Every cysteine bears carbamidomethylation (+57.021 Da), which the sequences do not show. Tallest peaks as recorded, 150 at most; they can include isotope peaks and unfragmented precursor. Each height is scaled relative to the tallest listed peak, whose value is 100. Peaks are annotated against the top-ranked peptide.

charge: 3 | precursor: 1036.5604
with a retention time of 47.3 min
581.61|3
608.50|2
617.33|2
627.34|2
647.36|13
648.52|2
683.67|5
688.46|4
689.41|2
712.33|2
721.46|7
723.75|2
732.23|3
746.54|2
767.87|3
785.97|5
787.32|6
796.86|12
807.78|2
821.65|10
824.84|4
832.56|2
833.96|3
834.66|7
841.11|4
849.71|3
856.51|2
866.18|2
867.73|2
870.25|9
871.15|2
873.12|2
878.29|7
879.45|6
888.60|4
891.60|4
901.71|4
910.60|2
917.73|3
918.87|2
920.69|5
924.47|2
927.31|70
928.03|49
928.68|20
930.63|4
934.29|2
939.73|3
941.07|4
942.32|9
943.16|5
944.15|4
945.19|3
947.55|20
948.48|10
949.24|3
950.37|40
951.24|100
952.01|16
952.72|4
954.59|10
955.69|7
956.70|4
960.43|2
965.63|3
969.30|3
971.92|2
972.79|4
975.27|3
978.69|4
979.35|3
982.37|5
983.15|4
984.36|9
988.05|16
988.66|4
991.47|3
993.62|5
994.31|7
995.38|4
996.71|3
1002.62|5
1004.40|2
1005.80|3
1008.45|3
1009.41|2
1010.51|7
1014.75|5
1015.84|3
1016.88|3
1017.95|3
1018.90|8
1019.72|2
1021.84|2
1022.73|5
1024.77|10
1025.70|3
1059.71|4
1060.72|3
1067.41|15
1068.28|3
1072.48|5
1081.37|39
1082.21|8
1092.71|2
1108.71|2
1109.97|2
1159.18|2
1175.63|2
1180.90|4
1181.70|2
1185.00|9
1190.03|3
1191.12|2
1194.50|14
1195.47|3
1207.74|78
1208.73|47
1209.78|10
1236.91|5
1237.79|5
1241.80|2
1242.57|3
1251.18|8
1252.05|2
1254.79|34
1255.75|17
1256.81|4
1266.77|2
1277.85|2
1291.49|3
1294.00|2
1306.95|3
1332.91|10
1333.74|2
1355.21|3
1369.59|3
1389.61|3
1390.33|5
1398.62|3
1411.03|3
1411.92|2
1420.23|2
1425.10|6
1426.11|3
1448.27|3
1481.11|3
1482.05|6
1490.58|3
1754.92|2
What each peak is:
m/z 608.50: y5
m/z 721.46: y6
m/z 947.55: y8
m/z 1254.79: y11
m/z 951.24: y16²⁺
m/z 1185.00: y21²⁺
m/z 627.34: b6
m/z 993.62: b10
m/z 1092.71: b11
m/z 1207.74: b12
m/z 870.25: b16²⁺
m/z 927.31: b17²⁺
m/z 1024.77: b19²⁺
m/z 1081.37: b20²⁺
m/z 1194.50: b22²⁺
m/z 950.37: b26³⁺
m/z 988.05: b27³⁺
m/z 942.32: y16-H2O²⁺
m/z 948.48: y8 iso1
m/z 1208.73: b12 iso1
m/z 1255.75: y11 iso1
ID: GRVSQVLGPVVDVRFEDGHLPEIYNAIK
Conf.: 99%
Chemical formula: C140H223N39O41
Calculated mass: 3106.6564 Da
Explained intensity: 48%
Bonds covered: 13 of 27
Organism: Bacillus subtilis
Observed mass: 3106.659 Da

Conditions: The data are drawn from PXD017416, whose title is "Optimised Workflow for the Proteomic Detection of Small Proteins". Sample organism: Bacillus subtilis subsp. subtilis str. 168. Conditions of this sample: strain: 168 trp+; material: cells (intracellular proteins); extract: Lys-C digest; method: LTQ Orbitrap Elite, CID. For these spectra the fragmentation method was CID. Expect fragment mass errors of up to 0.5 m/z.